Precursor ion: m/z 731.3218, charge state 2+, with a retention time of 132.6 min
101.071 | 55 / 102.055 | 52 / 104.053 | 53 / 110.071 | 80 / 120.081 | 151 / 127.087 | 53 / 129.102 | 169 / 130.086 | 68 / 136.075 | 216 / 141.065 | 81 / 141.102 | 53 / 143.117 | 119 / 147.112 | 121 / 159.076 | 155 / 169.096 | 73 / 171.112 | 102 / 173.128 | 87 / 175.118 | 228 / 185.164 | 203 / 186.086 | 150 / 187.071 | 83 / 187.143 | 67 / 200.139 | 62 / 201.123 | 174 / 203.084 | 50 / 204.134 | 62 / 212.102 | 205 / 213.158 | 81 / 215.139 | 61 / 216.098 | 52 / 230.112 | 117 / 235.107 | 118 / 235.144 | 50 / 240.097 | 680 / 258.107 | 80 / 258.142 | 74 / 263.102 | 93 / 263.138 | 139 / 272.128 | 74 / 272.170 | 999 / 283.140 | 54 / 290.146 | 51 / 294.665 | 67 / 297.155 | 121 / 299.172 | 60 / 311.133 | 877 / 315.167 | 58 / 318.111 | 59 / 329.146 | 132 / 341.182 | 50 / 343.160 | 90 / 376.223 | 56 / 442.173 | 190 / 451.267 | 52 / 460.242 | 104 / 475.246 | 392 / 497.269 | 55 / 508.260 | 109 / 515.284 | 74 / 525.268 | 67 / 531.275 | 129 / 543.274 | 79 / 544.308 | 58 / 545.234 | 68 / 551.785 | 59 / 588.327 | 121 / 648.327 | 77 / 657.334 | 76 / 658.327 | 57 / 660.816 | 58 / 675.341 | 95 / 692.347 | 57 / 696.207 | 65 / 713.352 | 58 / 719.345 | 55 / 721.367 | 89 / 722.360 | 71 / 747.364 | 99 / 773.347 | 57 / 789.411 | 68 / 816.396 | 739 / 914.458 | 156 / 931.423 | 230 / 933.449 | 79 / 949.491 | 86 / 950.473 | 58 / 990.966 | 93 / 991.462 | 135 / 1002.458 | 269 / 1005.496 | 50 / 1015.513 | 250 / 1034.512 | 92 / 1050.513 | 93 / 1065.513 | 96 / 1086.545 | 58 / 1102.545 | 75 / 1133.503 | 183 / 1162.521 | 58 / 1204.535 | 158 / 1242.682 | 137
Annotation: 175.12: y1 +R | 272.17: y2 +P | 719.35: y6 | 816.40: y7 +P | 931.42: y8 +D | 1002.46: y9 +A | 1133.50: y10 +M | 1204.54: y11 +A | 258.11: b2 +E(cam)A | 329.15: b3 +A | 240.10: b2-H2O | 311.13: b3-H2O | 442.17: b4-H2O | 159.08: a1 | 230.11: a2 | 141.10: int(PA-CO) | 169.10: int(PA) | 186.09: int(AN) | 187.07: int(AD) | 203.08: int(AM) | 235.11: int(FD-CO) | 263.10: int(FD) | 283.14: int(PAN) | 318.11: int(MAD) | 545.23: int(PANFD) | 104.05: imm M | 120.08: imm F
Best candidate: E(cam)AAMADPANFDPR - toss-up or (cam)-EAAMADPANFDPR - long shot
Measured neutral mass: 1460.629 Da

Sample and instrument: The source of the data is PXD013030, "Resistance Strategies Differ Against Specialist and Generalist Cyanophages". The protease used was trypsin. Precursors were fragmented using HCD; instrument: Q Exactive.